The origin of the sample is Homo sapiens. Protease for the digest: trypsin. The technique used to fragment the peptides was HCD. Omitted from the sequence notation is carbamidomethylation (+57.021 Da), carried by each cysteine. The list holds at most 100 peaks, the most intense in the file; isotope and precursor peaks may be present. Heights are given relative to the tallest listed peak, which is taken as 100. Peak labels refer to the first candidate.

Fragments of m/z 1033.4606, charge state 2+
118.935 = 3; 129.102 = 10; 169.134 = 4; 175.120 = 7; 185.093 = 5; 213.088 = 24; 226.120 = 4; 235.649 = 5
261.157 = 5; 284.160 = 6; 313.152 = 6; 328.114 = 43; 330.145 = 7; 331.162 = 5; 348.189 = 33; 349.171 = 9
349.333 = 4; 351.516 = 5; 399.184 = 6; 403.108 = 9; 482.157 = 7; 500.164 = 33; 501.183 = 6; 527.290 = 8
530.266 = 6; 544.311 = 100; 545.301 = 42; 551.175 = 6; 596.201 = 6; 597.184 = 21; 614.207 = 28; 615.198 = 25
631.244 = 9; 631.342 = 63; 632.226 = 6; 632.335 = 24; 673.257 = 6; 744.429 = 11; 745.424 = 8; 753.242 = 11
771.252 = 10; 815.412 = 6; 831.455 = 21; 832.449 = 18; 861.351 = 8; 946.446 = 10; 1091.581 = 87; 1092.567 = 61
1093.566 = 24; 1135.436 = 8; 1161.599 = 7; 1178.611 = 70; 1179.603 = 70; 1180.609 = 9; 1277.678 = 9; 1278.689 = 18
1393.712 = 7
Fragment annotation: 261.16 is y2 +NK; 348.19 is y3 +S; 544.31 is y5 +PV; 631.34 is y6 +S; 744.43 is y7 +L; 831.46 is y8 +S; 1091.58 is y10 +PY; 1178.61 is y11 +S; 1277.68 is y12 +V; 129.10 is y1-H2O; 331.16 is y3-NH3; 527.29 is y5-NH3; 771.25 is b8-H2O; 185.09 is int(SP); 213.09 is int(PD); 284.16 is int(VSP); 328.11 is int(PDD); 403.11 is int(DDGN(+0.98)); 500.16 is int(PDDGN(+0.98))
Candidates, best first:
* SSPDDGN(+0.98)DVSPYSLSPVSNK: 98%
PTMs: deamidation on N7
Calculated mass: 2064.9124 Da
From protein: Fizzy-related protein homolog (FZR1, Q9UM11)
Species: Homo sapiens
Neutral mass: 2064.907 Da